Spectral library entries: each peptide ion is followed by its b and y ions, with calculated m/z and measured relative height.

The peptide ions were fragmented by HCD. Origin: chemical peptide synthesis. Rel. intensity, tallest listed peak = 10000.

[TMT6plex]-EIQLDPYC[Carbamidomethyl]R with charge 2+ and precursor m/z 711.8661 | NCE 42
175.119: 3101 <y1>
335.150: 900 <y2>
359.213: 5801 <b1>
472.297: 2200 <b2>
498.213: 200 <y3>
595.266: 10000 <y4>
600.355: 2300 <b3>
713.440: 500 <b4>
828.466: 2100 <b5>
1064.519: 100 <y8>

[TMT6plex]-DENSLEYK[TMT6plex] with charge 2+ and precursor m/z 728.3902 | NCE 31
345.197: 3799 <b1>
376.276: 3999 <y1>
474.240: 2500 <b2>
539.339: 7598 <y2>
588.283: 2000 <b3>
668.382: 4099 <y3>
675.315: 3101 <b4>
781.466: 2000 <y4>
788.399: 3701 <b5>
868.498: 3799 <y5>
917.441: 10000 <b6>
982.541: 3701 <y6>
1080.505: 3999 <b7>
1111.583: 3999 <y7>

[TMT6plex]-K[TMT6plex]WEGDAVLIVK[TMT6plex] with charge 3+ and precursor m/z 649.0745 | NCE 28
294.218: 300 <b1²⁺>
294.718: 200 <y3²⁺>
351.260: 100 <y4²⁺>
376.276: 2500 <y1>
387.257: 300 <b2²⁺>
451.779: 1600 <b3²⁺>
475.344: 4900 <y2>
480.289: 200 <b4²⁺>
537.803: 8301 <b5²⁺>
573.321: 3501 <b6²⁺>
587.428: 300 <b1>
588.428: 3899 <y3>
622.856: 10000 <b7²⁺>
679.398: 8999 <b8²⁺>
679.898: 5801 <y10²⁺>
701.512: 3601 <y4>
735.940: 3401 <b9²⁺>
785.474: 900 <b10²⁺>
800.581: 600 <y5>
871.618: 1500 <y6>
1043.666: 300 <y8>
1145.635: 200 <b6>
1244.704: 200 <b7>
1357.788: 100 <b8>
1358.788: 100 <y10>

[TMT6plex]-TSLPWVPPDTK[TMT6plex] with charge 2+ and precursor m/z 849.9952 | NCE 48
331.218: 4500 <b1>
376.276: 2900 <y1>
393.732: 100 <y5²⁺>
418.250: 10000 <b2>
477.323: 5000 <y2>
531.334: 5098 <b3>
592.350: 900 <y3>
628.387: 700 <b4>
689.403: 2400 <y4>
786.456: 3701 <y5>
814.466: 600 <b5>
885.524: 200 <y6>

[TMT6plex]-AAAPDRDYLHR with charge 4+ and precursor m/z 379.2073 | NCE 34
156.593: 600 <y2²⁺>
175.119: 3301 <y1>
213.135: 100 <y3²⁺>
294.666: 200 <y4²⁺>
301.207: 4299 <b1>
312.178: 3101 <y2>
352.180: 300 <y5²⁺>
357.849: 1600 <y8³⁺>
372.244: 10000 <b2>
406.235: 200 <b6²⁺>
425.262: 800 <y3>
430.230: 1801 <y6²⁺>
443.282: 2000 <b3>
463.748: 4299 <b7²⁺>
487.744: 2300 <y7²⁺>
536.270: 7900 <y8²⁺>
545.280: 1200 <b8²⁺>
571.789: 400 <y9²⁺>
588.325: 900 <y4>
601.822: 200 <b9²⁺>
607.307: 300 <y10²⁺>
655.361: 200 <b5>
703.352: 300 <y5>

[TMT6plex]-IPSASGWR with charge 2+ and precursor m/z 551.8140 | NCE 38
175.119: 2200 <y1>
343.254: 5298 <b1>
380.690: 200 <y7²⁺>
418.220: 300 <y3>
505.252: 300 <y4>
527.339: 400 <b3>
576.289: 400 <y5>
598.376: 500 <b4>
663.321: 500 <y6>
685.408: 600 <b5>
742.430: 1700 <b6>
760.374: 10000 <y7>

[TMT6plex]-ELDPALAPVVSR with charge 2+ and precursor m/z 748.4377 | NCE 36
175.119: 1500 <y1>
262.151: 400 <y2>
359.213: 3999 <b1>
361.219: 300 <y3>
472.297: 1500 <b2>
557.341: 1100 <y5>
587.324: 9800 <b3>
628.378: 600 <y6>
684.377: 200 <b4>
741.462: 300 <y7>
755.414: 1400 <b5>
812.499: 200 <y8>
868.498: 1000 <b6>
909.552: 10000 <y9>
939.535: 1400 <b7>
1024.579: 500 <y10>
1135.656: 200 <b9>
1137.663: 500 <y11>
1321.756: 100 <b11>

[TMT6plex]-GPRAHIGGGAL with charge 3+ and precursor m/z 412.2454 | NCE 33
132.102: 2700 <y1>
203.139: 400 <y2>
374.724: 1899 <b5²⁺>
431.266: 400 <b6²⁺>
459.777: 1000 <b7²⁺>
488.288: 1500 <b8²⁺>
516.799: 10000 <b9²⁺>
552.317: 2600 <b10²⁺>
748.442: 100 <b5>

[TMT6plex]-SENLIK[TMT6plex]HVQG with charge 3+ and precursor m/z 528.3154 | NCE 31
204.098: 500 <y2>
303.166: 300 <y3>
399.245: 100 <y5²⁺>
440.225: 600 <y4>
446.245: 300 <b2>
560.288: 1500 <b3>
572.361: 10000 <b6²⁺>
640.890: 4900 <b7²⁺>
673.372: 2200 <b4>
690.424: 1200 <b8²⁺>
786.456: 500 <b5>
797.483: 1100 <y5>
910.567: 100 <y6>

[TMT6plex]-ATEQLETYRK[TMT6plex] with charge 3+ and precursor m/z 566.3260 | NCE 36
266.692: 213 <y2²⁺>
301.207: 1702 <b1>
348.224: 851 <y3²⁺>
376.276: 5317 <y1>
398.748: 5957 <y4²⁺>
402.255: 1277 <b2>
463.269: 213 <y5²⁺>
519.811: 425 <y6²⁺>
531.298: 5107 <b3>
583.840: 2340 <y7²⁺>
648.361: 1277 <y8²⁺>
659.356: 6807 <b4>
661.351: 1702 <b9²⁺>
698.885: 3191 <y9²⁺>
772.440: 10000 <b5>
796.488: 638 <y4>
901.483: 3618 <b6>
925.530: 638 <y5>
1002.531: 851 <b7>
1038.615: 425 <y6>
1165.594: 425 <b8>

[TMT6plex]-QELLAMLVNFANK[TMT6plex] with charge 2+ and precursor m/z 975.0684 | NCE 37
358.229: 4500 <b1>
376.276: 3999 <y1>
487.271: 10000 <b2>
490.319: 4299 <y2>
561.356: 3601 <y3>
583.334: 200 <y8²⁺>
600.355: 8999 <b3>
708.424: 2600 <y4>
713.440: 7700 <b4>
784.477: 8799 <b5>
822.467: 4099 <y5>
915.517: 6001 <b6>
921.536: 2500 <y6>
1028.601: 3799 <b7>
1034.620: 1899 <y7>
1127.670: 1801 <b8>
1165.660: 1700 <y8>
1236.697: 2000 <y9>
1241.713: 1000 <b9>
1349.781: 1000 <y10>
1388.781: 400 <b10>
1459.818: 300 <b11>
1462.865: 500 <y11>
1573.861: 200 <b12>
1591.908: 500 <y12>